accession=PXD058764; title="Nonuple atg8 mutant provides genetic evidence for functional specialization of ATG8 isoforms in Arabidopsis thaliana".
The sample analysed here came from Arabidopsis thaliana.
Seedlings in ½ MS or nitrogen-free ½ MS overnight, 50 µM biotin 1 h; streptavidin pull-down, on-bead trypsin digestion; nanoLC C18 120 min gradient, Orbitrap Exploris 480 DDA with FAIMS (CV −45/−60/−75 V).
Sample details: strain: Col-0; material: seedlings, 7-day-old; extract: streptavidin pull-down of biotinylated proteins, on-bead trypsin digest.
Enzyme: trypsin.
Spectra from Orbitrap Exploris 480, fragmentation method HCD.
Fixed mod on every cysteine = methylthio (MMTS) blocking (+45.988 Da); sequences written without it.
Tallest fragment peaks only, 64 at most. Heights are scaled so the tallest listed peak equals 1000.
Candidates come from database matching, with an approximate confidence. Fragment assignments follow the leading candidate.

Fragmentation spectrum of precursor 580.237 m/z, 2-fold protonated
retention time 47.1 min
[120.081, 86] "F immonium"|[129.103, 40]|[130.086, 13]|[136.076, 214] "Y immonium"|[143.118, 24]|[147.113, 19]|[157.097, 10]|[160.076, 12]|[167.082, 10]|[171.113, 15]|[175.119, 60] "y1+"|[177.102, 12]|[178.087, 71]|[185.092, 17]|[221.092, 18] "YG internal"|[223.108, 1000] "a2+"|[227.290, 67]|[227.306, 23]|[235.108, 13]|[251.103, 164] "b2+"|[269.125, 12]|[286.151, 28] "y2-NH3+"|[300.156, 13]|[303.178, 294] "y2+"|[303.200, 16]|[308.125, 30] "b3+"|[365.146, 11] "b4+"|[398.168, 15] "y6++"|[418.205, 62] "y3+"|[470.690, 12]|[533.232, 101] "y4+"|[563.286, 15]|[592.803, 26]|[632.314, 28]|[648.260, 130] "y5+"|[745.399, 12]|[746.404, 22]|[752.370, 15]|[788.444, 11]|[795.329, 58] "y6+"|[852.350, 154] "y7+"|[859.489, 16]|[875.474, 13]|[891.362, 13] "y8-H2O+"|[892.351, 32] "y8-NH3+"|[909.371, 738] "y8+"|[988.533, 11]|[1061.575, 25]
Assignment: SYGGFDDDQR, 99%
Mods: none; Formula: C48H66N14O20; Theoretical neutral mass: 1158.4578 Da; Bond coverage: 8 of 9; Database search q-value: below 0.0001; Neutral mass: 1158.459 Da